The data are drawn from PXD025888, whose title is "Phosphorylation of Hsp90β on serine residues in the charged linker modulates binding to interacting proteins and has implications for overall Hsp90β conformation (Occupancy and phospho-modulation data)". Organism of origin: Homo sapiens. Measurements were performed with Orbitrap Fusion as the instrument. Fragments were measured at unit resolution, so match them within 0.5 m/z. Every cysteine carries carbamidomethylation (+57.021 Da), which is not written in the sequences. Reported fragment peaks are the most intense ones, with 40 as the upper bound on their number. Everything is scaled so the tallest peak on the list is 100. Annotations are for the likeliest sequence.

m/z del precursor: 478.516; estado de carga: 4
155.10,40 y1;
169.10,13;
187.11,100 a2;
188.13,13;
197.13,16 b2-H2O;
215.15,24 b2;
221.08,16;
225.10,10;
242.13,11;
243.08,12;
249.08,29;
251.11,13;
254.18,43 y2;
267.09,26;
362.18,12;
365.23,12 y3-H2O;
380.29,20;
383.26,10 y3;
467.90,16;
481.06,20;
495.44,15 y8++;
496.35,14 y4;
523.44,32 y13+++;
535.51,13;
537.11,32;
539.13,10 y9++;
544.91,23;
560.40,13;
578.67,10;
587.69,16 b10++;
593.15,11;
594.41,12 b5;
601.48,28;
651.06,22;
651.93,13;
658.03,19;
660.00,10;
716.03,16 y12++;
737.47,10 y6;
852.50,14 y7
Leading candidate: TLEHLQLSHDQLLEVK(+8.01) (high, 99%)
Modifications: a heavy SILAC label on K16; Chemical formula: C78[13C]6H139N21[15N]2O27; Theoretical neutral mass: 1910.0353 Da; Cleavages seen: 12 of 15; Protein: Hexokinase-2 (HK2, P52789); Residues: 473-488; Protein's organism: Homo sapiens; Order not shown by the fragments: T1-L2, Q6-L7, Q11-L12